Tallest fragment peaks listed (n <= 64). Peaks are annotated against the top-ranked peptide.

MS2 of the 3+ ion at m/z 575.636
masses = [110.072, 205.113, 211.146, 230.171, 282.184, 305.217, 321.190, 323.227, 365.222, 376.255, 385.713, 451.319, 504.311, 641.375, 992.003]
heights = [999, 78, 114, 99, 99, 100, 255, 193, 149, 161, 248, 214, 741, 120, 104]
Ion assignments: imm(H) 110.07, cleaved tag 305.22, b3²⁺ 321.19, b1 376.26, b4²⁺ 385.71, y1 451.32, b2 504.31, b3 641.38
Suggested sequence: [+304.2071]-AQHEC[+57.0215]TDQK[+304.2071] (confidence 99%)
PTMs: a TMTpro tag on the N-terminus, carbamidomethylation on C5 and a TMTpro tag on K9
Matched intensity: 77%
Bond coverage: 5 of 8
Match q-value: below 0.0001
Source protein: Repulsive guidance molecule B (Rgmb, Q7TQ33)
Protein positions: 225-233
Protein's organism: Mus musculus
Measured neutral mass: 1723.886 Da

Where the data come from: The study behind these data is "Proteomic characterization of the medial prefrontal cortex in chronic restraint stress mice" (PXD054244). This sample is of Mus musculus origin. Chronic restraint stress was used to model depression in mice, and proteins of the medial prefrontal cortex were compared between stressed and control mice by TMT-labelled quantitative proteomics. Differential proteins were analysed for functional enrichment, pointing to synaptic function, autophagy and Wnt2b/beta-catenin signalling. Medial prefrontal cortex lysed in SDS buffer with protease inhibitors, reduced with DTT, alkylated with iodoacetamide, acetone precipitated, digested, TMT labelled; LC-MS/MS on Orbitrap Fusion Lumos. Sample conditions: material: medial prefrontal cortex. Digestion was done with trypsin. The mass spectrometer used for acquisition was Orbitrap Fusion Lumos.